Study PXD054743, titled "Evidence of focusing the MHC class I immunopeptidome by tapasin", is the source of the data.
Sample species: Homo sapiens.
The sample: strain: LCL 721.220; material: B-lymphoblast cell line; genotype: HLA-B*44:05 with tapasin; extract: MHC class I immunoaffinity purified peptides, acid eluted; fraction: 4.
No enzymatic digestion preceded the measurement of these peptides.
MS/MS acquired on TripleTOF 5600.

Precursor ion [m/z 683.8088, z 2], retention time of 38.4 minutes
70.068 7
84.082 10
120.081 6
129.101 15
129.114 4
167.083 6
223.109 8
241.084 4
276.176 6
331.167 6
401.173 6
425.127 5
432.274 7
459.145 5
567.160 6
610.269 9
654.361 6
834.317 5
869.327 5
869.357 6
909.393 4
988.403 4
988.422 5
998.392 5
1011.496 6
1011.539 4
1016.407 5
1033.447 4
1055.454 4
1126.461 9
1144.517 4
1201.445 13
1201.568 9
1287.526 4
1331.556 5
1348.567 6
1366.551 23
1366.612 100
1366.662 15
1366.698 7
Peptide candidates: {"(-17.03)-QEDNNERFKGF": "99%"}
PTMs: cyclisation to pyroglutamate on the N-terminus
Molecular formula: C59H83N17O21
Theoretical neutral mass: 1365.5949 Da
Matched intensity: 19%
Cleavages seen: 6 of 10
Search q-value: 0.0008
From protein: WD repeat-containing protein 76 (WDR76, Q9H967)
Position in protein: 259-269
Order not shown by the fragments: Q1-E2, N4-E6, G10-F11
Annotation:
| m/z | ion |
|---|---|
| 84.082 | imm(K-NH3) |
| 120.081 | imm(F) |
| 129.114 | imm(R) |
| 223.109 | y2 |
| 241.084 | b2 |
| 567.160 | b5-NH3 |
| 654.361 | y5 |
| 869.327 | b7 |
| 998.392 | b8-H2O |
| 1011.496 | y8 |
| 1016.407 | b8 |
| 1144.517 | b9 |